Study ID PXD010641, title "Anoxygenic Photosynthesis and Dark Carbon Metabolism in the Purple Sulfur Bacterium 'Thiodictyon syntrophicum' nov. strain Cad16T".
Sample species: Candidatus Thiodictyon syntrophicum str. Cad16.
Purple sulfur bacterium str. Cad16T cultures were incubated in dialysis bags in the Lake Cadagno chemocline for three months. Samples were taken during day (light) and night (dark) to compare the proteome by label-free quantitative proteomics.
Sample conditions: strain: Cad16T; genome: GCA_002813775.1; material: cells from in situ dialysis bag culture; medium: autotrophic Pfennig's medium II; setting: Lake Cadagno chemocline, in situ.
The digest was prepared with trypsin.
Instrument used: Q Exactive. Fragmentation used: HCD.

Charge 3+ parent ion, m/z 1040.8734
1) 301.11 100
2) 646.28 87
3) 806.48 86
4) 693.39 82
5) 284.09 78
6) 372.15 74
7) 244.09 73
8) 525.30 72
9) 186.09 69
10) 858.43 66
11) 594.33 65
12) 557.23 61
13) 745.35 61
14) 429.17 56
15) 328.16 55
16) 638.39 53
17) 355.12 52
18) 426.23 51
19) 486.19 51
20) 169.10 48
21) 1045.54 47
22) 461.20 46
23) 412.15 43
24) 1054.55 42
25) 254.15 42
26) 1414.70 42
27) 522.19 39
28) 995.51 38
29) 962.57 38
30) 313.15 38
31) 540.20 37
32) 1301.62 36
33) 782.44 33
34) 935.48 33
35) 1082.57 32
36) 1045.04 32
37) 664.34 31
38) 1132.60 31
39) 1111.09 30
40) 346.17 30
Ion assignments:
346.17 y4
461.20 y5 +D
646.28 y7 +GQ
745.35 y8 +V
858.43 y9 +L
254.15 b3 +GVP
962.57 b10
1082.57 b20++
328.16 y4-H2O
Peptide call: GVPAPTNLVIPIHM[Oxidation]YLNDTTVLVGQDQGAA (confidence 0.90)
Modifications: oxidation on M14; Chemical formula: C138H222N36O44S; Mass error: +0.7 ppm; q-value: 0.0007; Protein: Ubiquinol-cytochrome c reductase iron-sulfur subunit (THSYN_11680, A0A2K8U7G4); Residues: 168-197; Residues whose order the peaks leave open: G1-P3, A4-I10, P11-T20, G24-Q25, Q27-A30